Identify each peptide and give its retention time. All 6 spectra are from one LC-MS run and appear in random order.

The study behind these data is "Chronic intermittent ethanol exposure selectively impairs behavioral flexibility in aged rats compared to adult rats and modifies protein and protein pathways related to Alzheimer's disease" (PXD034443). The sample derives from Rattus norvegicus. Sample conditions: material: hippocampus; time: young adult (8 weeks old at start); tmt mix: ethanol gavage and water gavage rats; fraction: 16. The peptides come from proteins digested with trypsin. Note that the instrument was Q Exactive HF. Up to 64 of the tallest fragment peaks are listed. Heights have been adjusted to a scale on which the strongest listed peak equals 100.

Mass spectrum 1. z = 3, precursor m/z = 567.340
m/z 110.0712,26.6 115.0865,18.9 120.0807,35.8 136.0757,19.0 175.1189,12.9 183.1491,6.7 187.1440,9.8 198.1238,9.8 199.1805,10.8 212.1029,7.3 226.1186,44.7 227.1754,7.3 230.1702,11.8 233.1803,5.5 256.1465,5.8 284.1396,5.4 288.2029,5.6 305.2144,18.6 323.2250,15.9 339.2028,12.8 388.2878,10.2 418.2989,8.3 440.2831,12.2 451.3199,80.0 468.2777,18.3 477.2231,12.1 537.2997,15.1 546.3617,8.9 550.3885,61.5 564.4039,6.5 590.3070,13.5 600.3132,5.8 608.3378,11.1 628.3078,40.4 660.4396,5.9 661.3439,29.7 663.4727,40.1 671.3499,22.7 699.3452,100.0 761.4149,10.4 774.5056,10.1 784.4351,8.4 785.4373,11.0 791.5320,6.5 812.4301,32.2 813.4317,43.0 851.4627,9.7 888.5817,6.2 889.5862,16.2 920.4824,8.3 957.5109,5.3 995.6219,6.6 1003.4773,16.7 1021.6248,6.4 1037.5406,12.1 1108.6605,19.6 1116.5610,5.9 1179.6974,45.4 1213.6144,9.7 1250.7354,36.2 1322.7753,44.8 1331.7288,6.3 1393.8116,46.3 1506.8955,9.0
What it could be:
  (+304.21)-YC(+57.02)ALPQIVK(+304.21), secure
Peak labels: y1 at 451.32; y2 at 550.39; y3 at 663.47; y4 at 791.53; y5 at 888.58; b1 at 468.28; b2 at 628.31; b3 at 699.35; b4 at 812.43; b6 at 1037.54; y4-NH3 at 774.51; a1 at 440.28; a2 at 600.31; a3 at 671.35; a4 at 784.44; internal LPQ at 339.20; Imm-Y at 136.08; cleaved tag at 305.21
Eluted at 72.5 min

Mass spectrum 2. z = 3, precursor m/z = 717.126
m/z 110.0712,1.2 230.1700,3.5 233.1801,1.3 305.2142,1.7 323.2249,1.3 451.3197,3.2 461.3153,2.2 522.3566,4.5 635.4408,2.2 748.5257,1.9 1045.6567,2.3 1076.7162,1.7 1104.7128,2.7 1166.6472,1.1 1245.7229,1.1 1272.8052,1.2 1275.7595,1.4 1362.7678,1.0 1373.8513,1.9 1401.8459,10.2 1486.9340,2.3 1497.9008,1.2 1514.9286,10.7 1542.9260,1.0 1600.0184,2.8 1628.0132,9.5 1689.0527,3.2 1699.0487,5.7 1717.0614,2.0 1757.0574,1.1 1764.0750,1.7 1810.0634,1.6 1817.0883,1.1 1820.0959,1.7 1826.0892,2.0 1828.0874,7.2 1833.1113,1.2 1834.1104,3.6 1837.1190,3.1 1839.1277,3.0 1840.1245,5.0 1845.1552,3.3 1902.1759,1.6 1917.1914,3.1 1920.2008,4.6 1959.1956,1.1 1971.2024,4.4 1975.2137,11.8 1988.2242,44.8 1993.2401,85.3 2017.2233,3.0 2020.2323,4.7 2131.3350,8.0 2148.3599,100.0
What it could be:
  (+304.21)-RPNK(+304.21)PAELIAK(+304.21), secure
Peak labels: y1 at 451.32; y2 at 522.36; y3 at 635.44; y4 at 748.53; y7 at 1045.66; y10 at 1689.05; b1 at 461.32; b4 at 1104.71; b6 at 1272.81; b7 at 1401.85; b8 at 1514.93; b9 at 1628.01; b10 at 1699.05; b8-NH3 at 1497.90; a4 at 1076.72; a7 at 1373.85; a8 at 1486.93; a9 at 1600.02; cleaved tag at 305.21
Eluted at 41.9 min

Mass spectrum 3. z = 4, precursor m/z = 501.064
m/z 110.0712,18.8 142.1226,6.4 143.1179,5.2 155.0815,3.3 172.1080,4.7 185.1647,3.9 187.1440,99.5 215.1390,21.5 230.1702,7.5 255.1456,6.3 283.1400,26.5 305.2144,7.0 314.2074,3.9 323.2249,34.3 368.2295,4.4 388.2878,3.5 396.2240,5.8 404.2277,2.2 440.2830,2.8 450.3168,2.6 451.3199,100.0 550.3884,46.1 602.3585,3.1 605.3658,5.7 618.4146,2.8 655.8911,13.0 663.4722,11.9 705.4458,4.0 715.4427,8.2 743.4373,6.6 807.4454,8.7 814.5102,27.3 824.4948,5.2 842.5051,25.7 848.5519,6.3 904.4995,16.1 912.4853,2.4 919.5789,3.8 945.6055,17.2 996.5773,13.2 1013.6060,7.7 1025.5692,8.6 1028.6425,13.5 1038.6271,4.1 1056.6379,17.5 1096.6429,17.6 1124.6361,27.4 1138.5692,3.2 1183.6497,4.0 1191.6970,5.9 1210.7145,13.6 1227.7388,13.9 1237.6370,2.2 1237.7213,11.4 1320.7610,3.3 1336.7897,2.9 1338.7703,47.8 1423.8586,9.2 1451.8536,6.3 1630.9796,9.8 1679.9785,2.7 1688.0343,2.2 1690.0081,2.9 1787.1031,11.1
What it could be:
  (+304.21)-TIVITSHPGQIVK(+304.21), secure
Peak labels: y1 at 451.32; y2 at 550.39; y3 at 663.47; y5 at 848.55; y6 at 945.61; b3 at 618.41; b6 at 919.58; b7 at 1056.64; b9 at 1210.71; b10 at 1338.77; b11 at 1451.85; b7-H2O at 1038.63; b10-H2O at 1320.76; a7 at 1028.64; a11 at 1423.86; internal PGQ at 283.14; internal VIT at 314.21; internal PGQI at 396.22; Imm-H at 110.07; cleaved tag at 305.21
Eluted at 41.7 min

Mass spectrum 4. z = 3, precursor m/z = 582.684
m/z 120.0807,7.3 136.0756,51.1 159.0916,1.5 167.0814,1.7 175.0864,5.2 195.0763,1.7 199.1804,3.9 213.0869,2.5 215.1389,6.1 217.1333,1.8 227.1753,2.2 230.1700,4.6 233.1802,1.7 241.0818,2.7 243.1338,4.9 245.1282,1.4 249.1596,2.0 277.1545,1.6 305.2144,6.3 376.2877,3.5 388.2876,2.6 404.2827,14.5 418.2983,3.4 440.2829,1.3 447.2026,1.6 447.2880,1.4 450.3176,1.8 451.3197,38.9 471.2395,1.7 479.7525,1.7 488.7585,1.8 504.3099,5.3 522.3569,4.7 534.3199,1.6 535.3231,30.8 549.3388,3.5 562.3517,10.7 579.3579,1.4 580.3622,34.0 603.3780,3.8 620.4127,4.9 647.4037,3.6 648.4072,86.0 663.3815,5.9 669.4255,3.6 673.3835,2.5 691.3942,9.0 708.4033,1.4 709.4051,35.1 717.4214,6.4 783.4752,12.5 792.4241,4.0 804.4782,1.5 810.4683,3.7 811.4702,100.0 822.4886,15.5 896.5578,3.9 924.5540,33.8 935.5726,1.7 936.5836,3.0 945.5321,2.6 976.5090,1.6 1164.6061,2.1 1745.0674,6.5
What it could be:
  (+304.21)-VMLYLLEEK(+304.21), secure
Peak labels: y1 at 451.32; y2 at 580.36; y3 at 709.41; y4 at 822.49; y5 at 935.57; b1 at 404.28; b2 at 535.32; b3 at 648.41; b4 at 811.47; b5 at 924.55; y2-H2O at 562.35; y3-H2O at 691.39; y4-H2O at 804.48; a1 at 376.29; a3 at 620.41; a4 at 783.48; a5 at 896.56; internal LL-CO at 199.18; internal LE-CO at 215.14; internal LL at 227.18; internal LE at 243.13; internal LY-CO at 249.16; internal LY at 277.15; Imm-Y at 136.08; cleaved tag at 305.21
Eluted at 95.1 min

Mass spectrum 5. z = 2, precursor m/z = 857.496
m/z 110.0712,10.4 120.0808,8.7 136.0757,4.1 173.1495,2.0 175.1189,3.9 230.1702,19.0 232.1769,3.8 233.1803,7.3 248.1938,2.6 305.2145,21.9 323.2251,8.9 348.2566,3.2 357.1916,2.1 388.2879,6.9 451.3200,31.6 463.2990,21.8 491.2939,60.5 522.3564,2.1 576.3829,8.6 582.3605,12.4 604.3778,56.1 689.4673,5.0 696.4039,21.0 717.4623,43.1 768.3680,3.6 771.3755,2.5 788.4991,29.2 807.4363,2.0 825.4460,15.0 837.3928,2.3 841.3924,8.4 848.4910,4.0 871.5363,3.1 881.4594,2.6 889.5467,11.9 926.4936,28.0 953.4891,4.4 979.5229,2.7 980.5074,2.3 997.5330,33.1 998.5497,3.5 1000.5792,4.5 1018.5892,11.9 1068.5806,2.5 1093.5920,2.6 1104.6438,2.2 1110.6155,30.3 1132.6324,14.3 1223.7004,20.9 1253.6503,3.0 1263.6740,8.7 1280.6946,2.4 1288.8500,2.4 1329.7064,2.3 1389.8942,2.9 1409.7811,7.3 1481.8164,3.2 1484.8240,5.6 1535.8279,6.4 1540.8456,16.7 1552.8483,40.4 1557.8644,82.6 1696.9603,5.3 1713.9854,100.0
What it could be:
  (+304.21)-WIIATENMK(+304.21), secure
Peak labels: y1 at 451.32; y2 at 582.36; y3 at 696.40; y4 at 825.45; y5 at 926.49; y6 at 997.53; y7 at 1110.62; y8 at 1223.70; b1 at 491.29; b2 at 604.38; b3 at 717.46; b4 at 788.50; b5 at 889.55; b6 at 1018.59; b7 at 1132.63; b8 at 1263.67; y4-H2O at 807.44; y6-H2O at 979.52; y6-NH3 at 980.51; y7-NH3 at 1093.59; b5-H2O at 871.54; b6-H2O at 1000.58; a1 at 463.30; a2 at 576.38; a3 at 689.47; a7 at 1104.64; precursor-H2O++ at 848.49; precursor at 1713.99; cleaved tag at 305.21
Eluted at 78.2 min

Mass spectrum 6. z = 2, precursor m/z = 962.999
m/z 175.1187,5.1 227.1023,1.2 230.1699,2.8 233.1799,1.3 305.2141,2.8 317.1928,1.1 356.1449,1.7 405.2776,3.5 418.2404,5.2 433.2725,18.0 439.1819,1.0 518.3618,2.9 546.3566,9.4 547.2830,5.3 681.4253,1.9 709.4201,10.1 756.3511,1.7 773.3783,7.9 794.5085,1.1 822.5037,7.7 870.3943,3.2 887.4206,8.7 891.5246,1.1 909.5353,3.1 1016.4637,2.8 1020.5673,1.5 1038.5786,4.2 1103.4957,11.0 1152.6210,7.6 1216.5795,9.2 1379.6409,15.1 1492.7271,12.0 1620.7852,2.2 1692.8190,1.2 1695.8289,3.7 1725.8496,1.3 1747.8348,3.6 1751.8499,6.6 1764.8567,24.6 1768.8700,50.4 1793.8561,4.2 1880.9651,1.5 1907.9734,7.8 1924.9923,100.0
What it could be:
  (+304.21)-QIYLSENPEETAAR, secure
Peak labels: y1 at 175.12; y3 at 317.19; y4 at 418.24; y5 at 547.28; y7 at 773.38; y8 at 887.42; y9 at 1016.46; y10 at 1103.50; y11 at 1216.58; y12 at 1379.64; y13 at 1492.73; b1 at 433.27; b2 at 546.36; b3 at 709.42; b4 at 822.50; b5 at 909.54; b6 at 1038.58; b7 at 1152.62; y7-NH3 at 756.35; y8-NH3 at 870.39; b5-H2O at 891.52; b6-H2O at 1020.57; a1 at 405.28; a2 at 518.36; a3 at 681.43; a4 at 794.51; precursor at 1924.99; internal PE at 227.10; internal PEE at 356.14; cleaved tag at 305.21
Eluted at 54.7 min